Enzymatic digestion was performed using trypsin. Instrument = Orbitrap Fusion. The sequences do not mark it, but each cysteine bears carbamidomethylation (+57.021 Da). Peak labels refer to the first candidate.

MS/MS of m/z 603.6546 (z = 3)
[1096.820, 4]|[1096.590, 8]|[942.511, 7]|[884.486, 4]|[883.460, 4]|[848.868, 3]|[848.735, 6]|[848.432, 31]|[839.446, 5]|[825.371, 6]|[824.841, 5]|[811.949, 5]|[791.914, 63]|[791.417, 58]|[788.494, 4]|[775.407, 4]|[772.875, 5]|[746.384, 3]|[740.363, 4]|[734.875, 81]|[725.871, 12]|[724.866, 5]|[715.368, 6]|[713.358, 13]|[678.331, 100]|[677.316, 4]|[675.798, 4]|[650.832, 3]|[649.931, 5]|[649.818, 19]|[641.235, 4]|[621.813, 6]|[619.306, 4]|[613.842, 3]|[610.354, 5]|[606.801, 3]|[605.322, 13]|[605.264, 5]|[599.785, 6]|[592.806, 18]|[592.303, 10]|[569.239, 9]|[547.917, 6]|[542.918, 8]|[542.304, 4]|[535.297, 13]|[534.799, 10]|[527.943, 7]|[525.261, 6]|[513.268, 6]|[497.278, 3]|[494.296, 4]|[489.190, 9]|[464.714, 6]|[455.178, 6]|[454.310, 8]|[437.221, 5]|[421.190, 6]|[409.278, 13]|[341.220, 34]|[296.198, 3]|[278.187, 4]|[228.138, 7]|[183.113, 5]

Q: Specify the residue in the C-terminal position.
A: Arginine, symbol R.

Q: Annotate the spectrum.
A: 437.221 y3 +FDR, 713.358 y5 +YL, 883.460 y7 +GL, 534.799 y9++ +KG, 592.303 y10++ +D, 649.818 y11++ +D, 678.331 y12++ +G, 734.875 y13++ +I, 791.417 y14++ +L, 527.943 y14+++, 848.432 y15++ +N, 228.138 b2 +IN, 341.220 b3 +L, 454.310 b4 +I, 1096.590 b11, 725.871 y13-H2O++, 839.446 y15-H2O++, 494.296 b5-NH3, 621.813 b12-NH3++, 535.297 y9++ M+1, 791.914 y14++ M+1

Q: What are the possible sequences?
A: INLIGDDKGGLYLFDR
Confidence: firm